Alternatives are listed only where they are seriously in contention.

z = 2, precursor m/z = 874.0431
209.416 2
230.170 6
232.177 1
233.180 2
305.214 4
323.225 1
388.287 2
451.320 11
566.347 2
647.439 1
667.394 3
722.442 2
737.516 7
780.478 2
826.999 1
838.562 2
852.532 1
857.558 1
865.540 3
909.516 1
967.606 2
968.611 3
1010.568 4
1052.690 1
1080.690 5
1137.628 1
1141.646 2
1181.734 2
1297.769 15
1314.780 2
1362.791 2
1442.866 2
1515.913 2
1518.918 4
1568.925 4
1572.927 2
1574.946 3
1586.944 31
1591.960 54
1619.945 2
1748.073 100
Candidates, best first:
* (+304.21)-K(+304.21)TEITDK(+304.21): 0.90
Mods: a TMTpro tag on the N-terminus, a TMTpro tag on K1 and a TMTpro tag on K7 | Formula: C59[13C]21H138N12[15N]6O23 | Precursor error: +0.4 ppm | Share of listed intensity explained: 16% | Protein match: RuvB-like helicase (RUVBL1, A0A9F2N9D4) | Residues: 268-274
Fragment matches: 451.320 [y1] | 737.516 [b1] | 1080.690 [b4] | 1010.568 [y6] | 305.214 [whole tag] | 667.394 [y3] | 780.478 [y4] | 967.606 [b3] | 838.562 [b2] | 1181.734 [b5] | 566.347 [y2] | 909.516 [y5] | 1052.690 [a4]

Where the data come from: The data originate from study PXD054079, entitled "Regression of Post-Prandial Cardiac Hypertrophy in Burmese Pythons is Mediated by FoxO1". Sample: Python bivittatus. Experimental condition: material: heart ventricle tissue; mixed: pooled feeding timepoints (TMT multiplex). Digestion: trypsin. Analysis was carried out on Q Exactive HF-X. Peaks come from MaxQuant's processed lists, in which most multiply charged fragments are given as 1+.